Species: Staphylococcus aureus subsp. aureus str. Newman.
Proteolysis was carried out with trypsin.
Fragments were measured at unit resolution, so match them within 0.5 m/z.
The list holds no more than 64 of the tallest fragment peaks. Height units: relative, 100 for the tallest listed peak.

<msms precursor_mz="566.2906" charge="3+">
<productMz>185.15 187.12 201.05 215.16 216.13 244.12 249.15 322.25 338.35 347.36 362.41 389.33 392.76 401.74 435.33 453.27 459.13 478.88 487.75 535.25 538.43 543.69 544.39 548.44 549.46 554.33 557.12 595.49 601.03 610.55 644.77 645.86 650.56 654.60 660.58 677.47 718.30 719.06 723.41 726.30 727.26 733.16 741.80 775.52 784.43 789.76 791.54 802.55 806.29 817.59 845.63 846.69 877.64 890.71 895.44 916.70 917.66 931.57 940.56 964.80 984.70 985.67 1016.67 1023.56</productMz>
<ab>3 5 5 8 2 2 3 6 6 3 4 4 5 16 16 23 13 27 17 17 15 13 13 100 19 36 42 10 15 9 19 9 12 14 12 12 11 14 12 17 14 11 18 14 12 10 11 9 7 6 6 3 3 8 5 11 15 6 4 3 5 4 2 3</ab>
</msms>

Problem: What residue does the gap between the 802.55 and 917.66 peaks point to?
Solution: The separation is 115.11, consistent with aspartate (D) at residue mass 115.03.

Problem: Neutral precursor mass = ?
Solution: From (m/z − 1.00728) × 3 we get 1695.850 Da.

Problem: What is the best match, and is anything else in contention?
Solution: ITYTMIGDPSQTITR
Est. probability: 99%

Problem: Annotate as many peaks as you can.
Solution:
mz,ion
187.12,a2
215.16,b2
389.33,y3
392.76,y7-H2O^2
401.74,y7^2
459.13,y8^2
487.75,y9^2 or b9-H2O^2
544.39,y10^2
595.49,b11-H2O^2
660.58,y12^2
723.41,b6
741.80,y13^2
802.55,y7
895.44,b8
917.66,y8